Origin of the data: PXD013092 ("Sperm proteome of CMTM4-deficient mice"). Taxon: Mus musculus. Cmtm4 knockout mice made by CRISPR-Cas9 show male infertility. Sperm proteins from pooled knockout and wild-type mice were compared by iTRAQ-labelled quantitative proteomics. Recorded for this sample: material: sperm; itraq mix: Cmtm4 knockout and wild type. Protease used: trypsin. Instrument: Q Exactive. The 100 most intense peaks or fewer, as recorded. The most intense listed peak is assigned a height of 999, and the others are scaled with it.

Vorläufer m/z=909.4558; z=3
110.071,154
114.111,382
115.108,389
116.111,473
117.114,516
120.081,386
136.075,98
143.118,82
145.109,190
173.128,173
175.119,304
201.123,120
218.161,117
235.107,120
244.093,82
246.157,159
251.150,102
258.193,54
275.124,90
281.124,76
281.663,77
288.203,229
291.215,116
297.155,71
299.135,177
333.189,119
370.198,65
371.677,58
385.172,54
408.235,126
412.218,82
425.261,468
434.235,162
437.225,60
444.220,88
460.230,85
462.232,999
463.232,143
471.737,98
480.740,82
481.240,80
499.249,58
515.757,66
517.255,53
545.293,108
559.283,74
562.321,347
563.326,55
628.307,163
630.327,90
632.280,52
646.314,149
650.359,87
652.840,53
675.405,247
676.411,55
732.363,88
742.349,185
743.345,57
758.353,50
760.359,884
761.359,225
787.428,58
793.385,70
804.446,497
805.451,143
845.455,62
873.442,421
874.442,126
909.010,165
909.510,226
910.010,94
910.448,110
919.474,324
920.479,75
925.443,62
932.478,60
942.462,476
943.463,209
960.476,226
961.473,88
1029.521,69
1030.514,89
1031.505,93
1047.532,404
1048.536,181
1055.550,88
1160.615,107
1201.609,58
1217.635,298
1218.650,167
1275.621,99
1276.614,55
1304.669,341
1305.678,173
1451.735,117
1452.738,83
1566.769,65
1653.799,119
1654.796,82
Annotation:
m/z 175.119: y1+
m/z 288.203: y2+
m/z 425.261: y3+
m/z 562.321: y4+
m/z 281.663: y4++
m/z 675.405: y5+
m/z 804.446: y6+
m/z 919.474: y7+
m/z 1047.532: y8+
m/z 1160.615: y9+
m/z 1217.635: y10+
m/z 1304.669: y11+
m/z 652.840: y11++
m/z 1451.735: y12+
m/z 1653.799: y14+
m/z 246.157: b1+
m/z 333.189: b2+
m/z 462.232: b3+
m/z 559.283: b4+
m/z 646.314: b5+
m/z 760.359: b6+
m/z 873.442: b7+
m/z 960.476: b8+
m/z 1275.621: b11+
m/z 408.235: y3-NH3+
m/z 545.293: y4-NH3+
m/z 787.428: y6-NH3+
m/z 1029.521: y8-H2O+
m/z 1030.514: y8-NH3+
m/z 515.757: y8-NH3++
m/z 444.220: b3-H2O+
m/z 628.307: b5-H2O+
m/z 742.349: b6-H2O+
m/z 942.462: b8-H2O+
m/z 1055.550: b9-H2O+
m/z 218.161: a1+
m/z 434.235: a3+
m/z 732.363: a6+
m/z 932.478: a8+
m/z 173.128: int(LS-CO)
m/z 201.123: int(LS)
m/z 235.107: int(FS)
m/z 244.093: int(QD)
m/z 251.150: int(LH)
m/z 275.124: int(HH)
m/z 281.124: int(PSN-H2O)
m/z 299.135: int(PSN)
m/z 412.218: int(PSNL)
m/z 499.249: int(PSNLS)
m/z 517.255: int(ELHH)
m/z 110.071: imm H
m/z 120.081: imm F
m/z 145.109: intact tag
m/z 114.111: reporter ion
m/z 115.108: reporter ion
m/z 116.111: reporter ion
m/z 117.114: reporter ion
m/z 463.232: b3+ M+1
m/z 563.326: y4+ M+1
m/z 676.411: y5+ M+1
m/z 761.359: b6+ M+1
m/z 805.451: y6+ M+1
m/z 874.442: b7+ M+1
m/z 920.479: y7+ M+1
m/z 943.463: b8-H2O+ M+1
m/z 961.473: b8+ M+1
m/z 1048.536: y8+ M+1
m/z 1276.614: b11+ M+1
m/z 1305.678: y11+ M+1
m/z 1452.738: y12+ M+1
m/z 1654.796: y14+ M+1
Sequence: (itraq4)-TSEPSNLSISDFSGIQDELHHLR (0.99)
Precursor error: +1.0 ppm; Share of listed intensity explained: 85%; Cleavages seen: 21 of 22; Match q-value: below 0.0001; Protein match: Coiled-coil domain-containing protein 136 (Ccdc136, Q3TVA9); Residues: 205-227; Measured neutral mass: 2725.346 Da